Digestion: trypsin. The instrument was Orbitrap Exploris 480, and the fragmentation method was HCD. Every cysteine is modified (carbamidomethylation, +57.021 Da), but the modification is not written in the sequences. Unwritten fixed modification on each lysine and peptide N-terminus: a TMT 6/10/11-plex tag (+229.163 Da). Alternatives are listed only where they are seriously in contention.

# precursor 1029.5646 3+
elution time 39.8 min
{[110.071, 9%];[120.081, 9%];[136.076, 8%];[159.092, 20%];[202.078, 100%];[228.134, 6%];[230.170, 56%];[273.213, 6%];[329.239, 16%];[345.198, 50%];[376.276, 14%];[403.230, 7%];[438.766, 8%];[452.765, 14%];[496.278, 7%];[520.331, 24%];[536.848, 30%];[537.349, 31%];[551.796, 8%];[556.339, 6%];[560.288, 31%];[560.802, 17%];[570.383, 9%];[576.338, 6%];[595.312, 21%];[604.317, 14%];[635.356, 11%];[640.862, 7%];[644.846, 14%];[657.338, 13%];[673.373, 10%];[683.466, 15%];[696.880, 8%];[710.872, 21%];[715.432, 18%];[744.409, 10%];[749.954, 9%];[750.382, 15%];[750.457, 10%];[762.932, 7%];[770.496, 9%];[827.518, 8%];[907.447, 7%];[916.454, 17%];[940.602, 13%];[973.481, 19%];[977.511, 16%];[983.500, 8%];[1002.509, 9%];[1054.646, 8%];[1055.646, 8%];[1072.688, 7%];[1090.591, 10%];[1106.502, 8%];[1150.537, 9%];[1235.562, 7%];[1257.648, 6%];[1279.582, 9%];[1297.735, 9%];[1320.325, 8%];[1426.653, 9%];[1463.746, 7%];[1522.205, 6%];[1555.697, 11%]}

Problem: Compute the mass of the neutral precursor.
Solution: 3085.672 Da [(m/z − 1.00728) × 3].

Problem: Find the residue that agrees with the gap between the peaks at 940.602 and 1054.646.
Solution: The difference is 114.044, which corresponds to asparagine (N), residue mass 114.043.

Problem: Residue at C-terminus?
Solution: K, lysine.

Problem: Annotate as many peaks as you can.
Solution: y1 +K at 376.276; y3 +GS at 520.331; y4 +N[Deamidated] at 635.356; y5 +D at 750.382; y7 +NL at 977.511; y8 +I at 1090.591; y12 at 1463.746; b1 +V at 329.239; b3 +QI at 570.383; b4 +L at 683.466; b5 +S at 770.496; b6 +G at 827.518; b7 +L at 940.602; b8 +N at 1054.646; b11 +GGE at 1297.735; cleaved tag at 230.170; b8 isotope at 1055.646

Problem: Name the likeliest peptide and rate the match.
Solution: VQILSGLNGGEQVVTSGQINLDN[Deamidated]GSK (0.99)

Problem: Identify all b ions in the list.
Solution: b1, b3, b4, b5, b6, b7, b8 and b11.

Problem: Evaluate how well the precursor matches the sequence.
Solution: m/z calculated: 1029.5626. Resulting error: +1.9 ppm.

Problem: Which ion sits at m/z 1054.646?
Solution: m/z 1054.646 = b8; the first 8 residues (VQILSGLN), charge 1+.

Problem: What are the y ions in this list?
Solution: y1, y3, y4, y5, y7, y8 and y12.